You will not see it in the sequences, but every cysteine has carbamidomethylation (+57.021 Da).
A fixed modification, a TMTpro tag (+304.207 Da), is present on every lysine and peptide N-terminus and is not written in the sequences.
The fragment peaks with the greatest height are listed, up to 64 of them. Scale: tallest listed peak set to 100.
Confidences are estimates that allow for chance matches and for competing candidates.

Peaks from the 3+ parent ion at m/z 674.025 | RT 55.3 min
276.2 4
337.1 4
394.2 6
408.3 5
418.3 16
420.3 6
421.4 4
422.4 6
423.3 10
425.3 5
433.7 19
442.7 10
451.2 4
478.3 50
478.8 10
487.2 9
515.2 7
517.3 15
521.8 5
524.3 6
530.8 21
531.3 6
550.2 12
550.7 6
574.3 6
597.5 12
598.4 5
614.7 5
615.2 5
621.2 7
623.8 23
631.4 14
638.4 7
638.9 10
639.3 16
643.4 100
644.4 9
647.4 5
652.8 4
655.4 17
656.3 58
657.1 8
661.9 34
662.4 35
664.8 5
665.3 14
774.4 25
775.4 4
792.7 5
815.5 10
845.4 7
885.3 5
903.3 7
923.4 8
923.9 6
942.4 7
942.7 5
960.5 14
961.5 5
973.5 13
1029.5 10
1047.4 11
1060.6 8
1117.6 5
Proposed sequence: LVGGPSSASGETPSASGVR
Reliability: 0.99
Lower-ranked matches: n/a
Elemental formula: C78[13C]7H143N23[15N]2O31
Calculated monoisotopic mass: 2019.0557 Da
Intensity explained: 39%
Protein match: DNA 3'-5' helicase (KY5_5947c, A0A291QHP7)
Protein positions: 17-35
Protein's organism: Streptomyces formicae
Measured neutral mass: 2019.053 Da
Interpreted peaks:
* 774.4 = y8
* 903.3 = y9
* 960.5 = y10
* 1047.4 = y11
* 524.3 = y11 2+
* 517.3 = b2
* 574.3 = b3
* 631.4 = b4
* 815.5 = b6
* 973.5 = b8
* 1060.6 = b9
* 530.8 = b9 2+
* 1117.6 = b10
* 623.8 = b11 2+
* 923.4 = b18 2+
* 655.4 = y7-H2O
* 656.3 = y7-NH3
* 1029.5 = y11-H2O
* 521.8 = b9-H2O 2+
* 665.3 = b12-H2O 2+
* 418.3 = y4 or b1
* 775.4 = y8 13C
* 961.5 = y10 13C

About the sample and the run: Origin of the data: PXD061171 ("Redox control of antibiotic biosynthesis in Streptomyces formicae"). Taxon: Streptomyces formicae. Conditions of this sample: material: whole-cell biomass; medium: SFM agar; time: 5 days growth. Digestion protease: trypsin. MS instrument: Orbitrap Eclipse | fragmentation: CID. Expect fragment mass errors of up to 0.5 m/z.